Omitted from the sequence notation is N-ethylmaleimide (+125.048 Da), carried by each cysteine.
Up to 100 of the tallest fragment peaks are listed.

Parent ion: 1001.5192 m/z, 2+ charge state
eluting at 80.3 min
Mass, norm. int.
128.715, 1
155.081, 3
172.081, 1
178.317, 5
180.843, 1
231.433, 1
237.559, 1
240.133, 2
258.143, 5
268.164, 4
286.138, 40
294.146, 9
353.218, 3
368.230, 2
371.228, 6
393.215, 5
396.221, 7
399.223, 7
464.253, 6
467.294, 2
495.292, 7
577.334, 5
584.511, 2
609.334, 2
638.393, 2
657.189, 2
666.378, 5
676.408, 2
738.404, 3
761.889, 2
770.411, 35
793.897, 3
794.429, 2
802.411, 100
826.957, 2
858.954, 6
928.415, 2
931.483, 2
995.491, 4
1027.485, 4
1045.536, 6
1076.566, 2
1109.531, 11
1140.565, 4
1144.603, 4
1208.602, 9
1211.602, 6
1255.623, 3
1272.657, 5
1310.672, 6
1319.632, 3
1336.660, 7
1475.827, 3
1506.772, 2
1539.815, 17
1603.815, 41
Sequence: GDLIPGIQVNGM(+15.99)DVLAVM(+15.99)K
P(correct): 99%
PTMs: oxidation on M12 and oxidation on M18
Calculated monoisotopic mass: 2001.0275 Da
Precursor mass error: -1.8 ppm
Bonds covered: 13 of 18
Measured neutral mass: 2001.024 Da
Order not shown by the fragments: G1-L3, G6-I7, G11-M12, M18-K19
Matched peaks: internal PG = 155.08, a3 = 258.14, internal IPG = 268.16, b3 = 286.14, y2 = 294.15, a4 = 371.23, y3 = 393.22, internal PGIQ = 396.22, b4 = 399.22, y4 = 464.25, internal PGIQV = 495.29, y5 = 577.33, internal PGIQVN = 609.33, b7 = 666.38, y6 = 676.41, y15-CH4SO^2+ = 770.41, y15-NH3^2+ = 793.90, b8 = 794.43, y15^2+ = 802.41, y16-CH4SO^2+ = 826.96, y16^2+ = 858.95, y9-CH4SO = 931.48, y9 = 995.49, y10-CH4SO = 1045.54, y10 = 1109.53, y11-CH4SO = 1144.60, y11 = 1208.60, b12 = 1211.60, y12-CH4SO = 1272.66, y12-NH3 = 1319.63, y12 = 1336.66, y14 = 1506.77, y15-CH4SO = 1539.82, y15 = 1603.82

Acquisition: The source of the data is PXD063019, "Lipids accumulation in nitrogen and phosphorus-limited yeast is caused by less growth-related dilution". Species in the dataset: Yarrowia lipolytica and Rhodotorula toruloides. The sample was digested using trypsin. Fragmentation was done with HCD.